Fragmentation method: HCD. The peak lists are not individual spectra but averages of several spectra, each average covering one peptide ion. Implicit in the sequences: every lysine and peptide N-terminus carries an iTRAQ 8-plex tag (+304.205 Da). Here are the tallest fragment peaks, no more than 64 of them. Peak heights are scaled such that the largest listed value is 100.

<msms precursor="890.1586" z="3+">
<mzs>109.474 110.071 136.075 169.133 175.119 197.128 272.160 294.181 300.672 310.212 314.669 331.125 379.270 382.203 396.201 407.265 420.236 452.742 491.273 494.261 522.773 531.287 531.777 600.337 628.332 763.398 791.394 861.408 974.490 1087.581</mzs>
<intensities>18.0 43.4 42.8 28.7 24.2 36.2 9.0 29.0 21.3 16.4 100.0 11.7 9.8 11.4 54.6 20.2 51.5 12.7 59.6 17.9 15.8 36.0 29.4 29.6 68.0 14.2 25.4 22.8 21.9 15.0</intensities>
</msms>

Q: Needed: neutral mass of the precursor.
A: 2667.454 Da. Working: subtract the proton mass 1.00728 from the m/z, then multiply by 3.

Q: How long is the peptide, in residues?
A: It contains 21 residues.

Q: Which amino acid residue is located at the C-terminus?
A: Arginine [R].

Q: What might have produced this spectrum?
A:
1) DAHYLTGLLPPVILSQDVQER | firm

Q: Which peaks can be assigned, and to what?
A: 110.071 = immonium H | 136.075 = immonium Y | 169.133 = int. PV-CO | 175.119 = y_1 | 197.128 = int. PV | 272.160 = int. LTG | 294.181 = int. PPV | 310.212 = int. PVI | 314.669 = b_3^2 | 331.125 = int. SQD | 396.201 = b_4^2 | 407.265 = int. LPPV | 420.236 = b_1 | 452.742 = b_5^2 | 491.273 = b_2 | 494.261 = b_6-H2O^2 | 522.773 = b_7-H2O^2 | 531.287 = y_4 | 531.777 = b_7^2 | 600.337 = a_3 | 628.332 = b_3 | 763.398 = a_4 | 791.394 = b_4 | 861.408 = y_7 | 974.490 = y_8 | 1087.581 = y_9

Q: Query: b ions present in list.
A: b1, b2, b3, b4, b5 and b7.

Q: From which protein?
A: NADP-dependent malic enzyme 2 (NADP-ME2, Q9LYG3), residues 70 to 90.

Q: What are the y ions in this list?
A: y1, y4, y7, y8 and y9.

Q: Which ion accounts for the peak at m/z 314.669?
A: Identity of m/z 314.669: b_3^2 - the first 3 residues (DAH), charge 2+.